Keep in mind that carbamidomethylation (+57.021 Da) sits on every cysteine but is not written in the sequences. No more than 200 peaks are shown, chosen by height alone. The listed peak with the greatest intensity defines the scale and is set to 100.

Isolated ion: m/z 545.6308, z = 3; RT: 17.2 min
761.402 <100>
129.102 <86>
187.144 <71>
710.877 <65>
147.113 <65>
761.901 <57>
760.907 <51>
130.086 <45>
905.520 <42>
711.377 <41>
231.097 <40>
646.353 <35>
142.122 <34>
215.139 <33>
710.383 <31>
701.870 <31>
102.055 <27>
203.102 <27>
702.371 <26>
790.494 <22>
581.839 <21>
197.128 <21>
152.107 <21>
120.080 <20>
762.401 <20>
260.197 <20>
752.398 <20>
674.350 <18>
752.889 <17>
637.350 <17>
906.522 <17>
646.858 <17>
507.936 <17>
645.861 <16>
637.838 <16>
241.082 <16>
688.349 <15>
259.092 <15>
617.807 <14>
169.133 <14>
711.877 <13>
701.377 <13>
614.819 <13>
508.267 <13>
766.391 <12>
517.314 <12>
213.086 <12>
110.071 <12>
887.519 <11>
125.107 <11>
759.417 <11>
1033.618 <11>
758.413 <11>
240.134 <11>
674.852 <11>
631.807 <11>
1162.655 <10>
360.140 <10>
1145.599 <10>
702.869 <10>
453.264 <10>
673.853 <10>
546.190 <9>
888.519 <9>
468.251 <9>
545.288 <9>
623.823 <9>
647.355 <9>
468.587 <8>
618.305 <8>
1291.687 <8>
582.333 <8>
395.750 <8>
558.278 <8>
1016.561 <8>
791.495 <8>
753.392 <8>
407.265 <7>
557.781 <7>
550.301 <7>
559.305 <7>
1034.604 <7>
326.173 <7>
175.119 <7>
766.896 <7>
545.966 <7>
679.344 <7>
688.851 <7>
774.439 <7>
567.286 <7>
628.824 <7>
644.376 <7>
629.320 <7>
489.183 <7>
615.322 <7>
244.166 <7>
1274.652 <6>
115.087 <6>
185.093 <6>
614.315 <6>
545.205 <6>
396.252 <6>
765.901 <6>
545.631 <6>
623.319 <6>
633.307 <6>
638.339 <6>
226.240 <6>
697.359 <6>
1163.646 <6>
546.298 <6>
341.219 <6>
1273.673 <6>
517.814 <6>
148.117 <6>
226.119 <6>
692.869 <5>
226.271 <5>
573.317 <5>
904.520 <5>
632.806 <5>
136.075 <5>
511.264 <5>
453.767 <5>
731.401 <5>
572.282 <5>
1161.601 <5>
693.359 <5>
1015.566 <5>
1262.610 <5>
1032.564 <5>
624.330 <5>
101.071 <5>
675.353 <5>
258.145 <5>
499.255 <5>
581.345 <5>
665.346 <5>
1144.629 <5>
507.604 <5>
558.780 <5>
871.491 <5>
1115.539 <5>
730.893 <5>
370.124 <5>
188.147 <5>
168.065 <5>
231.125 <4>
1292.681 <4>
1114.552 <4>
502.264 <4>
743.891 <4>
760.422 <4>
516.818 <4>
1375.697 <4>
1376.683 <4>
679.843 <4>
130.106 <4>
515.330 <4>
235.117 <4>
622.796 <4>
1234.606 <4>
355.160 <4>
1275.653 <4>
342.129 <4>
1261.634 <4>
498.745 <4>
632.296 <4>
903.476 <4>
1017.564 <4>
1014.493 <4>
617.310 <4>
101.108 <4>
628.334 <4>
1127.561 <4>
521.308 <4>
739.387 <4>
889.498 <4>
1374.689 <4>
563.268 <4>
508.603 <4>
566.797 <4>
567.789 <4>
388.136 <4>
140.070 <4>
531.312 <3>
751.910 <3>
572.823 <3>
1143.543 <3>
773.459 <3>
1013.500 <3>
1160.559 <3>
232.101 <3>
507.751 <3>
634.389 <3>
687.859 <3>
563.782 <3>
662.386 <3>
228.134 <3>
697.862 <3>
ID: LTEEEKN[+0.9840]RLNFLK (confidence 98%)
Modifications: deamidation on N7 | Precursor mass error: +1.9 ppm | Matched intensity: 63% | Bonds covered: 12 of 12 | Protein match: Alpha-S2-casein (CSN1S2, P02663) | Neutral mass: 1633.871 Da | Stretches of unproven order: none
Fragment annotation: y1 +K (147.113); y2 +L (260.197); y3 +F (407.265); y4 +N (521.308); y5 +L (634.389); y6 +R (790.494); y6++ (395.750); y7 +N[+0.9840] (905.520); y7++ (453.264); y8 +K (1033.618); y8++ (517.314); y9 +E (1162.655); y9++ (581.839); y10 +E (1291.687); y10++ (646.353); y11++ +E (710.877); y12++ +T (761.402); y12+++ (507.936); b2 +LT (215.139); b10++ (614.819); b11 +F (1375.697); b11++ (688.349); y1-H2O (129.102); y1-NH3 (130.086); y6-NH3 (773.459); y9-H2O++ (572.823); y9-NH3++ (573.317); y10-H2O (1273.673); y10-H2O++ (637.350); y10-NH3++ (637.838); y11-H2O++ (701.870); y12-H2O++ (752.398); y12-NH3++ (752.889); b2-H2O (197.128); b3-H2O (326.173); b11-H2O++ (679.344); a2 (187.144); parent+++ (545.631); int. TE-CO (203.102); int. TE-H2O (213.086); int. LN (228.134); int. TE (231.097); int. EK-H2O (240.134); int. EE-H2O (241.082); int. EK (258.145); int. EE (259.092); int. TEE-H2O (342.129); int. TEE (360.140); int. EEE-H2O (370.124); int. EEE (388.136); int. TEEE (489.183); K immonium (101.108); E immonium (102.055); F immonium (120.080); y1-H2O isotope (130.106); y1 isotope (148.117); a2 isotope (188.147); int. TE isotope (232.101); y6++ isotope (396.252); y7++ isotope (453.767); y12+++ isotope (508.267); y12+++ 2nd isotope (508.603); y8++ isotope (517.814); parent+++ isotope (545.966); parent+++ 2nd isotope (546.298); b10++ isotope (615.322); y10-NH3++ isotope (638.339); y10++ isotope (646.858); y10++ 2nd isotope (647.355); b11-H2O++ isotope (679.843); b11++ isotope (688.851); y11-H2O++ isotope (702.371); y11-H2O++ 2nd isotope (702.869); y11++ isotope (711.377); y11++ 2nd isotope (711.877); y12-NH3++ isotope (753.392); y12++ isotope (761.901); y12++ 2nd isotope (762.401); y6 isotope (791.495); y7 isotope (906.522); y10 isotope (1292.681)

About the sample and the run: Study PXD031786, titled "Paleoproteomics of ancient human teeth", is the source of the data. Organism: Homo sapiens. Sample conditions: material: ancient tooth. Digest: trypsin. Instrument | Orbitrap Exploris 480.